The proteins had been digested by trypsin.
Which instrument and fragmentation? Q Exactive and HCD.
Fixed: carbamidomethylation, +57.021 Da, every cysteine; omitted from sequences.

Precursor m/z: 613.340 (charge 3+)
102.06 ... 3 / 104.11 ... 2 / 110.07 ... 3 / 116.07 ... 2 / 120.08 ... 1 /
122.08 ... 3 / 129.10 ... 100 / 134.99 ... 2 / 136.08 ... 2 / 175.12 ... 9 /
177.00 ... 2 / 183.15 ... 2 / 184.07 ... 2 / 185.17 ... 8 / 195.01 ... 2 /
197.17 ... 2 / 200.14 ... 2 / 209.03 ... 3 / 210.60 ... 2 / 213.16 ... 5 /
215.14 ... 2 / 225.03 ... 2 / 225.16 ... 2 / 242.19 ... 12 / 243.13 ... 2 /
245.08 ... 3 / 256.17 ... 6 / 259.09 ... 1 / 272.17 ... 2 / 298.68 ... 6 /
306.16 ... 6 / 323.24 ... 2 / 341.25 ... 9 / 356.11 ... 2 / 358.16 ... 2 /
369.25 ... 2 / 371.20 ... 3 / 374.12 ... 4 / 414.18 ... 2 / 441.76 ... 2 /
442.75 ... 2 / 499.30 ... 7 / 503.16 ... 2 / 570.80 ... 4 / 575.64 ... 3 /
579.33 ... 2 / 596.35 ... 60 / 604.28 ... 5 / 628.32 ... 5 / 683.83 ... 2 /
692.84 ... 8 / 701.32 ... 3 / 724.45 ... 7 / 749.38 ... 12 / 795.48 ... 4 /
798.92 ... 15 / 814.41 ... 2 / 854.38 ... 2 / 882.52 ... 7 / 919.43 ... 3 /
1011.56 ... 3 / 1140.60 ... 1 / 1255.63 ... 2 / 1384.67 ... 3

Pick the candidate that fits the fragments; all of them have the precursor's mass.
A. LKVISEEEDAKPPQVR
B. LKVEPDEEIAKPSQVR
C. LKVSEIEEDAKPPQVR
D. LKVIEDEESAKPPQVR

Selected: D, LKVIEDEESAKPPQVR.

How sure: confident
Peak assignments: 102.06 is Imm-E, 175.12 is y1, 185.17 is int. VI-CO, 200.14 is int. AK, 213.16 is int. VI, 215.14 is int. IE-CO, 225.16 is b2-NH3, 242.19 is b2, 243.13 is int. IE, 245.08 is int. ED, 259.09 is int. EE, 298.68 is y5++, 323.24 is b3-H2O, 341.25 is b3, 356.11 is int. EDE-H2O, 358.16 is int. IED, 374.12 is int. EDE, 441.76 is y8++, 499.30 is y4, 503.16 is int. EDEE, 570.80 is y10++, 575.64 is y15+++, 579.33 is y5-NH3, 596.35 is y5, 628.32 is y11++, 683.83 is y12-H2O++, 692.84 is y12++, 724.45 is y6, 749.38 is y13++, 795.48 is y7, 798.92 is y14++, 882.52 is y8, 1011.56 is y9, 1140.60 is y10, 1255.63 is y11, 1384.67 is y12